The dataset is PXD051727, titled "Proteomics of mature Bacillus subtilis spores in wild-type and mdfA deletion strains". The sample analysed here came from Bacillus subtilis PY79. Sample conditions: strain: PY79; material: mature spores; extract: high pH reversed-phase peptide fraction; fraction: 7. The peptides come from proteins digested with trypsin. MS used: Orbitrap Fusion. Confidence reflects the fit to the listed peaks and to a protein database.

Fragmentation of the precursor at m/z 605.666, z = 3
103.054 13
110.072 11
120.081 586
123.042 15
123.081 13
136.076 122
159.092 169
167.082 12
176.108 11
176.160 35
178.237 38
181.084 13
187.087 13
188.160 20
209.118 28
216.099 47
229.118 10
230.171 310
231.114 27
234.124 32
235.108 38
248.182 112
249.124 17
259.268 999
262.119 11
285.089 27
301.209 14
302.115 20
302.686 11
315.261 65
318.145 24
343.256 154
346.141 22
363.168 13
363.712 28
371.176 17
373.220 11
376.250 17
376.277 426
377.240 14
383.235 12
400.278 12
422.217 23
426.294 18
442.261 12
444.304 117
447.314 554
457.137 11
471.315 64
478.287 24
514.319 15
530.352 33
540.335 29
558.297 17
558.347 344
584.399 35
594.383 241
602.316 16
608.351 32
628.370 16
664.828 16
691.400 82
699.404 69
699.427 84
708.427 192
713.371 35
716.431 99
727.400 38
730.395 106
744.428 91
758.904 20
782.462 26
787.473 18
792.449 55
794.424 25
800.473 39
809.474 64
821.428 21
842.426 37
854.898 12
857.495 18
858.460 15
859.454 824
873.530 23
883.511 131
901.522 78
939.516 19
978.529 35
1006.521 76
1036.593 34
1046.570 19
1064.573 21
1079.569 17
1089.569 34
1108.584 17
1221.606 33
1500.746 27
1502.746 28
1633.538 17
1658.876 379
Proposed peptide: [TMT6plex]-ITNWN[Deamidated]FTNFAK[TMT6plex]
Confidence: 0.99
PTMs: a TMT 6/10/11-plex tag on the N-terminus, deamidation on N5 and a TMT 6/10/11-plex tag on K11 | Molecular formula: C80[13C]8H129N17[15N]2O22 | Calculated monoisotopic mass: 1813.9769 Da | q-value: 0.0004 | Source protein: Iron-sulfur cluster assembly protein SufD (sufD, O32165) | Organism: Bacillus subtilis | Order not fixed by the main ion series: none
Peak labels:
- 120.081: Imm-F
- 159.092: Imm-W
- 216.099: int(TN)
- 230.171: tag ion
- 231.114: int(FT-H2O)
- 234.124: int(NF-CO)
- 249.124: int(FT)
- 262.119: int(NF)
- 302.115: int(WN[Deamidated])
- 315.261: a1
- 343.256: b1
- 363.168: int(FTN)
- 376.277: y1
- 426.294: b2-H2O
- 444.304: b2
- 447.314: y2
- 530.352: a3
- 540.335: b3-H2O
- 558.347: b3
- 594.383: y3
- 691.400: y4-NH3
- 708.427: y4
- 716.431: a4
- 727.400: b4-NH3
- 744.428: b4
- 792.449: y5-NH3
- 809.474: y5
- 842.426: b5-NH3
- 859.454: b5
- 939.516: y6-NH3
- 978.529: a6
- 1006.521: b6
- 1089.569: b7-H2O
- 1221.606: b8